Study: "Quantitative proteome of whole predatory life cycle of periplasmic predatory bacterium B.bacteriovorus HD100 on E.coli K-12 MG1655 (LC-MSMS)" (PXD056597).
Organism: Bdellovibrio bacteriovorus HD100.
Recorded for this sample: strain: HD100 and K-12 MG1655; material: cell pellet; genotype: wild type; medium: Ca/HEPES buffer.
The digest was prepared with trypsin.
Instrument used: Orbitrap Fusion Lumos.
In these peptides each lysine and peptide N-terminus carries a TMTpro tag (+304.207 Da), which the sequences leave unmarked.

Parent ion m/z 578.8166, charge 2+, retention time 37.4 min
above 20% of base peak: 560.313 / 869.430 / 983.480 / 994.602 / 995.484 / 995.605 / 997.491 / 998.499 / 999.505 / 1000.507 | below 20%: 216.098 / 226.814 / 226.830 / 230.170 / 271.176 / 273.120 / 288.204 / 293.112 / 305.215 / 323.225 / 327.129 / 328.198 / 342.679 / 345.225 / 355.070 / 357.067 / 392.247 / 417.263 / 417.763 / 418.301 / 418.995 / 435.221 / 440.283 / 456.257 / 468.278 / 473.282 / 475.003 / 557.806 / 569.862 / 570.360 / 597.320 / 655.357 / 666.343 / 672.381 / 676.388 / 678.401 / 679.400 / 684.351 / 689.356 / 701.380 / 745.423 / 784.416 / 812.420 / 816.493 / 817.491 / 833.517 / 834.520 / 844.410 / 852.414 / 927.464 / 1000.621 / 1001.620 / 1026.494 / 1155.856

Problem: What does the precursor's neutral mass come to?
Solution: 1155.619 Da; that is (m/z − 1.00728) times 2.

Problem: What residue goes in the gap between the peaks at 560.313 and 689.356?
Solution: The residue matching the gap of 129.043 is glutamate (E), residue mass 129.043.

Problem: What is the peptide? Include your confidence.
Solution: YESQGLR (99%)

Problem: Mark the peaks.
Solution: 271.176 y2-NH3 | 288.204 y2 | 305.215 tag ion | 328.198 y3-NH3 | 345.225 y3 | 440.283 a1 | 456.257 y4-NH3 | 468.278 b1 | 473.282 y4 | 560.313 y5 | 597.320 b2 | 666.343 b3-H2O | 684.351 b3 | 689.356 y6 | 784.416 a4 | 812.420 b4 | 852.414 b5-NH3 | 869.430 b5

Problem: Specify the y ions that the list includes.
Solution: y2, y3, y4, y5 and y6.